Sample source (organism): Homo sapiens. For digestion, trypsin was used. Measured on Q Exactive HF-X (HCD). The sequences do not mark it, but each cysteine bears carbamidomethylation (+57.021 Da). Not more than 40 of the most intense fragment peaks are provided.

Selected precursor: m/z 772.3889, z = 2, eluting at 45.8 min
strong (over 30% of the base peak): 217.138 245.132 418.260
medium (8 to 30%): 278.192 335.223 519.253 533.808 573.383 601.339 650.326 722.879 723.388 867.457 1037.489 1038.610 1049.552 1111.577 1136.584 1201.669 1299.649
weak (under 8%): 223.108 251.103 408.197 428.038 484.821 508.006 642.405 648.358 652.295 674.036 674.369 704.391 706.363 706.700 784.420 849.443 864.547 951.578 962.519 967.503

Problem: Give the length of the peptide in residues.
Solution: 13 residues in total.

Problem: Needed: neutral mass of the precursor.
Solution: The m/z less the proton mass (1.00728), all multiplied by 2, is 1542.763 Da.

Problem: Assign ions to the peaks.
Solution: {"y3 +PSK[+4.0251]": 335.223, "y5 +K[+4.0251]T[+79.9663]": 648.358, "y8 +SNL": 962.519, "y9 +S": 1049.552, "y10 +S": 1136.584, "y11 +Y": 1299.649, "y11^2": 650.326, "b2 +MI": 245.132, "b3 +Y": 408.197, "y4-H3PO4": 418.260, "y8-H3PO4": 864.547, "y9-H3PO4": 951.578, "y10-H3PO4": 1038.610, "y11-H3PO4": 1201.669, "y11-H3PO4^2": 601.339, "b10-H3PO4": 1111.577, "a2": 217.138, "internal-YS-CO": 223.108, "internal-YS": 251.103}

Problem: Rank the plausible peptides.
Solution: MIYSSSNLK[+4.0251]T[+79.9663]PSK[+4.0251]
Reliability: probable

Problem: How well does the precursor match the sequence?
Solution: The calculated m/z comes out at 772.3875, for an error of +1.8 ppm.